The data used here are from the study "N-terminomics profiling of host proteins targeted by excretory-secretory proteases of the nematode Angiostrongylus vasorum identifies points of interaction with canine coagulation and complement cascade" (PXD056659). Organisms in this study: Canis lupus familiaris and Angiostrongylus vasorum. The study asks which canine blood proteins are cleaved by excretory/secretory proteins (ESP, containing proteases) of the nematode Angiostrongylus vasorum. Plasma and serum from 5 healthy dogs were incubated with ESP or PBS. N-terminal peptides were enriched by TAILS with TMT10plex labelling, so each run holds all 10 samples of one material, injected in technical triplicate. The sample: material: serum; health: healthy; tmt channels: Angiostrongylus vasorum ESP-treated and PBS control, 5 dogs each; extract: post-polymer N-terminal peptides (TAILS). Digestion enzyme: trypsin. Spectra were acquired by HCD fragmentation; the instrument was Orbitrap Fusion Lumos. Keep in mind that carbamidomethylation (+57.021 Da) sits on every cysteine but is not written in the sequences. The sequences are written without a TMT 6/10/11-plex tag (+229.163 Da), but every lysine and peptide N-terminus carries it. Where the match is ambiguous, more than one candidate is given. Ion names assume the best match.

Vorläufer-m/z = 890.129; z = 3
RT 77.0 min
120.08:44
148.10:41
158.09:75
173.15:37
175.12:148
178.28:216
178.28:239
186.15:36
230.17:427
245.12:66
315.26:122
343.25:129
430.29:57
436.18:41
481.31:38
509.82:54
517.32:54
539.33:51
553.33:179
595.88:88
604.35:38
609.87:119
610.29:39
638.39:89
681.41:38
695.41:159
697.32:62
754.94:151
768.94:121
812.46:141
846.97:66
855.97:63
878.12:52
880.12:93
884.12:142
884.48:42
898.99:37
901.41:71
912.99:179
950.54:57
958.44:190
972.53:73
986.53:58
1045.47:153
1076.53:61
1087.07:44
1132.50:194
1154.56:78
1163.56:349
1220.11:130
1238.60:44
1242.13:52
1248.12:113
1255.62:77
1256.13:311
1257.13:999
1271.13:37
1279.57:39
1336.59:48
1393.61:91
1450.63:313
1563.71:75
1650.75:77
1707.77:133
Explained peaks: 230.17: cleaved tag | 1163.56: y23++ | 1450.63: y16 | 1132.50: y12 | 958.44: y10 | 912.99: b16++ | 553.33: b7++ | 695.41: b11++ | 1045.47: y11 | 175.12: y1 | 884.12: prec-H2O+++ | 812.46: b13++ | 1707.77: y19 | 343.25: b1 | 315.26: a1 | 768.94: b12++ | 609.87: b8++ | 1393.61: y15 | 638.39: b9++ | 1154.56: y23-H2O++ | 1650.75: y18 | 1563.71: y17 | 158.09: y1-NH3 | 901.41: y9 | 846.97: b14-H2O++ | 245.12: y2-NH3 | 855.97: b14++ | 697.32: y7 | 1076.53: y21++ | 986.53: b17++ | 430.29: b2 | 517.32: b3 | 509.82: b6++ | 1336.59: y14 | 120.08: immonium F | 1087.07: b20++ | 884.48: b15++ | 610.29: y6 | 1279.57: y13 | 481.31: b5++ | 604.35: b4
Proposed peptides: {"ISSSKGSIGGGFSSGGFSGGSFSR": 0.50, "ISSSKGSLGGGFSSGGFSGGSFSR": 0.50}